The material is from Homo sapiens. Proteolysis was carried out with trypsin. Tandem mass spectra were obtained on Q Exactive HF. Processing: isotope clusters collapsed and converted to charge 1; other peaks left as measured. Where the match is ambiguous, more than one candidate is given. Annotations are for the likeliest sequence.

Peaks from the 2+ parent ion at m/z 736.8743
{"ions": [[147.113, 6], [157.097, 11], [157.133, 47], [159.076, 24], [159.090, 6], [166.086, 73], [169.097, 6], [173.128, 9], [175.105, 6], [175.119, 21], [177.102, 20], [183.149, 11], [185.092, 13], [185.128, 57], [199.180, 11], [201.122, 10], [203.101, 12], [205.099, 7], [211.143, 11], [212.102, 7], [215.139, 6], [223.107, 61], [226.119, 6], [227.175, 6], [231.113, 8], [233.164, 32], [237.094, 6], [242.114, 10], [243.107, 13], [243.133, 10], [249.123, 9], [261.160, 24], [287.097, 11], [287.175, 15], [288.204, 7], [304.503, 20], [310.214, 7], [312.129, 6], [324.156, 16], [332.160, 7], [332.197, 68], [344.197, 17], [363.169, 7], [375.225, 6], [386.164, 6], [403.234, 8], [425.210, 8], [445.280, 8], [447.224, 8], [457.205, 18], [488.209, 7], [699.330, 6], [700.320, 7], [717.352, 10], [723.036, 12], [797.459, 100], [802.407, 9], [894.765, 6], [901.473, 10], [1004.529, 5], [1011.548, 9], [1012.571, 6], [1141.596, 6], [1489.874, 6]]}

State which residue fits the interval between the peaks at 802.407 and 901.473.
Delta = 99.066; match: valine (V) (residue mass 99.068).

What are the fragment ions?
y1 +F (166.086), y2 +G (223.107), y3 +T (324.156), b2 +AI (185.128), b3 +F (332.197), b4 +L (445.280), b8 (802.407), b9 +V (901.473), y2-H2O (205.099), a2 (157.133), int. DGN (287.097), int. DGNV (386.164), int. FLAD (447.224)

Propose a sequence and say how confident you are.
AIFLADGNVFTTGF, near certain

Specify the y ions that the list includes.
y1, y2 and y3.

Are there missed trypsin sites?
Zero missed sites.

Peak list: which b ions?
b2, b3, b4, b8 and b9.